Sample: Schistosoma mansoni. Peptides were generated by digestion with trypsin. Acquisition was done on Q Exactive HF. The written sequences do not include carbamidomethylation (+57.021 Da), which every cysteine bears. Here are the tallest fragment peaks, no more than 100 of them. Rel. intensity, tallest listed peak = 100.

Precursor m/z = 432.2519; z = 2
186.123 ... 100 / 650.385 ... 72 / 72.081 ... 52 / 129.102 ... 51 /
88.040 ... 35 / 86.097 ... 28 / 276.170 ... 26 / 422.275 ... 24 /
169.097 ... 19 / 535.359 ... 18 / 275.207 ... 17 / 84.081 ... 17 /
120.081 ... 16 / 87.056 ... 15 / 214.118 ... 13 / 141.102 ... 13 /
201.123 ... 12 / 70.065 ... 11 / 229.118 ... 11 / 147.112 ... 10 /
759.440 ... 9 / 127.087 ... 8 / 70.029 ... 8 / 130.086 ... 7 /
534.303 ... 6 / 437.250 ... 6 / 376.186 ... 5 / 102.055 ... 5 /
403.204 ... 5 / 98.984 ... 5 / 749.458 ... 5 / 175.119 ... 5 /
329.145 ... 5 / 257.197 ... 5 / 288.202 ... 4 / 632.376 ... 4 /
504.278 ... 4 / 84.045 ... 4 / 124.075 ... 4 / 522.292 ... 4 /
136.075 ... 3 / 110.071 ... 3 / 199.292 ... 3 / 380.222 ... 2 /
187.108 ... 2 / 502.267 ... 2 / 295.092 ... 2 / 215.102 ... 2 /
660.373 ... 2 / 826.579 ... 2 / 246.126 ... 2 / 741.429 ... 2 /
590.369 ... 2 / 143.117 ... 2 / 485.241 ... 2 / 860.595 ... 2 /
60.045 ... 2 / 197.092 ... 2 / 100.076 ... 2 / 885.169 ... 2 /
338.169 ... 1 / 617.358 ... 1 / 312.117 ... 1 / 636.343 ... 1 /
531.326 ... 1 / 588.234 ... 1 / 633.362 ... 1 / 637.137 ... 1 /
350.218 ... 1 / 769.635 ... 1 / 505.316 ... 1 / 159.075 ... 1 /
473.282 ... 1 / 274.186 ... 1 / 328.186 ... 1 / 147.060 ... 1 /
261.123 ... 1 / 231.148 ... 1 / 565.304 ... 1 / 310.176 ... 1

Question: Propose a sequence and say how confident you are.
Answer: NVDIFKK
How sure: very strong, 99%
Alternatives: -

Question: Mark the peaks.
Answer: 147.112 [y1+]; 275.207 [y2+]; 422.275 [y3+]; 535.359 [y4+]; 650.385 [y5+]; 749.458 [y6+]; 214.118 [b2+]; 329.145 [b3+]; 129.102 [y1-H2O+]; 130.086 [y1-NH3+]; 257.197 [y2-H2O+]; 632.376 [y5-H2O+]; 633.362 [y5-NH3+]; 197.092 [b2-NH3+]; 312.117 [b3-NH3+]; 87.056 [a1+]; 186.123 [a2+]; 187.108 [int(VD-CO)]; 201.123 [int(DI-CO)]; 215.102 [int(VD)]; 229.118 [int(DI)]; 276.170 [int(FK)]; 328.186 [int(VDI)]; 376.186 [int(DIF)]; 504.278 [int(DIFK)]; 72.081 [Imm-V]; 84.081 [Imm-K-NH3]; 86.097 [Imm-L/I]; 88.040 [Imm-D]; 120.081 [Imm-F]

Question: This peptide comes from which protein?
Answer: Putative ankyrin repeat domain protein (A0A3Q0KF73), residues 93 to 99 (other genes whose proteins hold it: 2).

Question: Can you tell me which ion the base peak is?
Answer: The annotation at m/z 186.123 is a2+, which stands for the first 2 residues (NV), charge 1+, minus CO.

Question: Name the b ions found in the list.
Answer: b2 and b3.